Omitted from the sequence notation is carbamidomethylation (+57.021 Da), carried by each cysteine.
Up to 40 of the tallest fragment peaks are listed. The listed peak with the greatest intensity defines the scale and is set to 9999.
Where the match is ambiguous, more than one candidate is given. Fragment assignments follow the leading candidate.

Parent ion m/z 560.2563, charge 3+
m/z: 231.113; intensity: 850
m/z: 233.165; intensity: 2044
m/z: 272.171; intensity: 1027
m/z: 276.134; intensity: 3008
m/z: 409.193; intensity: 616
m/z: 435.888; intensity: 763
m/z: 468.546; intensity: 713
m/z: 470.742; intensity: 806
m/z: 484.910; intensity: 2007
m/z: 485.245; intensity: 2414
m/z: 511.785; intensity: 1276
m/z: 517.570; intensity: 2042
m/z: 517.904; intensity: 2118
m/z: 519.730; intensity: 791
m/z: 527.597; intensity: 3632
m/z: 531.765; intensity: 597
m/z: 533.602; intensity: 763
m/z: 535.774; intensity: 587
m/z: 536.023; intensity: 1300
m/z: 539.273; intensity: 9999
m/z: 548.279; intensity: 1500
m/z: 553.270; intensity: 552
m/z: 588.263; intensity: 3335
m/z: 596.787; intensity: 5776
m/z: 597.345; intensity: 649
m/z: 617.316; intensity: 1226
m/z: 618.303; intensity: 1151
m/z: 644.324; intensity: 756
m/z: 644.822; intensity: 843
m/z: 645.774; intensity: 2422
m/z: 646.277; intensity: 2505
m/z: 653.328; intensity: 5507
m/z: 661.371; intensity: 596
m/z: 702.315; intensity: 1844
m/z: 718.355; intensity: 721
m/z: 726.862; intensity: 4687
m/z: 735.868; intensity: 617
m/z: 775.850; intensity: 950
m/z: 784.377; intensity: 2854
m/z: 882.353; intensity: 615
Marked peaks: 272.171 -> y2, 276.134 -> b3, 409.193 -> internal DHR, 468.546 -> y11+++, 470.742 -> y8-H3PO4++, 517.570 -> y12+++, 517.904 -> y12+++ iso1, 519.730 -> y8++, 527.597 -> precursor-H3PO4+++, 539.273 -> y9-H3PO4++, 588.263 -> y9++, 596.787 -> y10-H3PO4++, 618.303 -> y5, 645.774 -> y10++, 646.277 -> y10++ iso1, 653.328 -> y11-H3PO4++, 702.315 -> y11++, 726.862 -> y12-H3PO4++, 775.850 -> y12++, 784.377 -> y7-H3PO4, 882.353 -> y7
Top hit: GAFIDHRPS[+79.9663]MSQPR
ID confidence: 75%
Other contenders: GAFIDHRPSMS[+79.9663]QPR [20%]

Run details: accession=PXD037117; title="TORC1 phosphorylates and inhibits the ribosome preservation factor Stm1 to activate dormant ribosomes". The study's record names Saccharomyces cerevisiae and Homo sapiens. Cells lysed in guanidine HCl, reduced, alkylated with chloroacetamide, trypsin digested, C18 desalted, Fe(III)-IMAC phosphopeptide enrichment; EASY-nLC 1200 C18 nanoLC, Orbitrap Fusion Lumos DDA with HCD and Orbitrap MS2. These spectra were measured on Orbitrap Fusion Lumos.